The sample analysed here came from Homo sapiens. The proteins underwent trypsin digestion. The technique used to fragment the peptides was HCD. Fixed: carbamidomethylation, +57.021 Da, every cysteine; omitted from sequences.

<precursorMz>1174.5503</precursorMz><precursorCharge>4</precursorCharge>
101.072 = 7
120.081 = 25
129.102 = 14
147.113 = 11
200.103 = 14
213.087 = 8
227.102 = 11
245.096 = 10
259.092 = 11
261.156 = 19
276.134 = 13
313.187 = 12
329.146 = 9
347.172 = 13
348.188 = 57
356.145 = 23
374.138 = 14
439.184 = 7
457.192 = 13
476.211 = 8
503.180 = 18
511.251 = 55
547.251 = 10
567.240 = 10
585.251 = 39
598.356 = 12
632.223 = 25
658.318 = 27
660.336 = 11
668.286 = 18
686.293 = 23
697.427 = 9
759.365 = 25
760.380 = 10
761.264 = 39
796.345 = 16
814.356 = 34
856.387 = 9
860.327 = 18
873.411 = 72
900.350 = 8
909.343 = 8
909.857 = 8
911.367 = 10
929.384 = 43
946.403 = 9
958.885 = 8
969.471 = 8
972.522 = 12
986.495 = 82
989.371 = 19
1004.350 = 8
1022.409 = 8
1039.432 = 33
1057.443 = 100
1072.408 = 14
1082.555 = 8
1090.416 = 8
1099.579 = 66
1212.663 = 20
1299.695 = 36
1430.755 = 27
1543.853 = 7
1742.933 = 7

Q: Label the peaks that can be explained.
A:
y1	147.113
y2	261.156
y3	348.188
y4	511.251
y5	658.318
y6	759.365
y7	873.411
y8	986.495
y9	1099.579
y10	1212.663
y11	1299.695
b2	227.102
b3	356.145
b4	457.192
b5	585.251
b6	686.293
b7	814.356
b8	929.384
b9	1057.443
y1-H2O	129.102
y7-NH3	856.387
y8-NH3	969.471
y9-NH3	1082.555
b4-H2O	439.184
b5-H2O	567.240
b6-H2O	668.286
b7-H2O	796.345
b8-H2O	911.367
b9-H2O	1039.432
internal QA	200.103
internal PM[+15.9949]	245.096
internal EE	259.092
internal FQ	276.134
internal IAQ	313.187
internal QAE	329.146
internal AFQ	347.172
internal PM[+15.9949]E	374.138
internal FQAE	476.211
internal PM[+15.9949]EE	503.180
internal PM[+15.9949]EEE	632.223
internal PM[+15.9949]EEEE	761.264
immonium Q	101.072
immonium F	120.081

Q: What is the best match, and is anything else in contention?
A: {"PEETQTQDQPM[+15.9949]EEEEVETFAFQAEIAQLMSLIINTFYSNK": 0.98}

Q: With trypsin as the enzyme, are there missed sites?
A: The peptide contains none.

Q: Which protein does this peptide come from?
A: Heat shock protein HSP 90-alpha A2 (HSP90AA2P, Q14568), residues 2 to 41 (shared; other genes: 1).